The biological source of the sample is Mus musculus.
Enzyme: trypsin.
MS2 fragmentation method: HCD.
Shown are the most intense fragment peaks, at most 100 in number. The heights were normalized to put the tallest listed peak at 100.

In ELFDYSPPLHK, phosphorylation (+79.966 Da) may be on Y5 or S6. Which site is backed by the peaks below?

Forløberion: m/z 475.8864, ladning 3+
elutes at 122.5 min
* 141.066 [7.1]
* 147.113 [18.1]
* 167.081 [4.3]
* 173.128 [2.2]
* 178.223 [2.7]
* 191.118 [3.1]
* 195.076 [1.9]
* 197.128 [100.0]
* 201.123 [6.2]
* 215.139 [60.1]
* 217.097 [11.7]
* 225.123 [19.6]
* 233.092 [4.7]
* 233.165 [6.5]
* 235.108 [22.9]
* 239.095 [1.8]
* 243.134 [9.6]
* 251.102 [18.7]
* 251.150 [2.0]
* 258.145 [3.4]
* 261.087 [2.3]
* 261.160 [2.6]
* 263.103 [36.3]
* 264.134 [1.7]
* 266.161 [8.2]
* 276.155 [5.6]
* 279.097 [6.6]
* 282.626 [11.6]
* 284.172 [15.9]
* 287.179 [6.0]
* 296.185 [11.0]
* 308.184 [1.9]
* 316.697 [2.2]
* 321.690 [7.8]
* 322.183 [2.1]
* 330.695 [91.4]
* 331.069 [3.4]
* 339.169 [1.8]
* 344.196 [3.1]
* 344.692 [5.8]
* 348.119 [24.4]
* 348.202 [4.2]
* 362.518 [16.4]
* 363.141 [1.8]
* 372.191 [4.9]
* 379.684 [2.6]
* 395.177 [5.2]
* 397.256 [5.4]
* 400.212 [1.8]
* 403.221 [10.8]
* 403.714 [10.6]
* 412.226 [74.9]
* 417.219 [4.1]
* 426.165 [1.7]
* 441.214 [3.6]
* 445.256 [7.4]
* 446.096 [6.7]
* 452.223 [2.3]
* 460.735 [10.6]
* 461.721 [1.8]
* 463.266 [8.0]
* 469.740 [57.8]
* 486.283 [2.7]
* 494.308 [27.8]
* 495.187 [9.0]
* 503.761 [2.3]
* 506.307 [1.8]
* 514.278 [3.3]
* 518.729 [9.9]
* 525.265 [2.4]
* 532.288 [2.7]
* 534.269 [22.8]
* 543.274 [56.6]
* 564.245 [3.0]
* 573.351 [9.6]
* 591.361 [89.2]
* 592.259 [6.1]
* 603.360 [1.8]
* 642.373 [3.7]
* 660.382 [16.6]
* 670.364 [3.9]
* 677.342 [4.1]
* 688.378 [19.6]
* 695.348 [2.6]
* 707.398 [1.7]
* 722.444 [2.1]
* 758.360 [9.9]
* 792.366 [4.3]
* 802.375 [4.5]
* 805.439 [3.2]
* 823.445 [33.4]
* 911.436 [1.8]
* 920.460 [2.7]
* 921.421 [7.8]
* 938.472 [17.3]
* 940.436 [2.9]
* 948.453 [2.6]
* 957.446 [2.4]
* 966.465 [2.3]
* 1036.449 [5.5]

The modified site is S6, giving ELFDYS[Phospho]PPLHK. The signal assigned to y6²⁺ at 379.684 and y6 at 758.360 is compatible with S6 and not with Y5.

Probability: 99%
Matched peaks:
- y1, 147.113
- a2, 215.139
- b2-H2O, 225.123
- internal LF-CO, 233.165
- internal FD-CO, 235.108
- b2, 243.134
- internal DY-CO, 251.102
- internal LH, 251.150
- internal LF, 261.160
- internal FD, 263.103
- y2-H2O, 266.161
- internal DY, 279.097
- y2, 284.172
- y5²⁺, 296.185
- y6-H3PO4²⁺, 330.695
- internal YS[Phospho], 331.069
- internal PLH, 348.202
- b3-H2O, 372.191
- y6²⁺, 379.684
- y9³⁺, 395.177
- y3, 397.256
- y7-H3PO4²⁺, 412.226
- internal FDY, 426.165
- internal PPLH, 445.256
- internal DYS[Phospho], 446.096
- y8-H3PO4²⁺, 469.740
- y4, 494.308
- y8²⁺, 518.729
- y9-H3PO4²⁺, 543.274
- y5, 591.361
- y9²⁺, 592.259
- y6-H3PO4, 660.382
- y6, 758.360
- y7-H3PO4, 823.445
- y7, 921.421
- y8-H3PO4, 938.472
- y8, 1036.449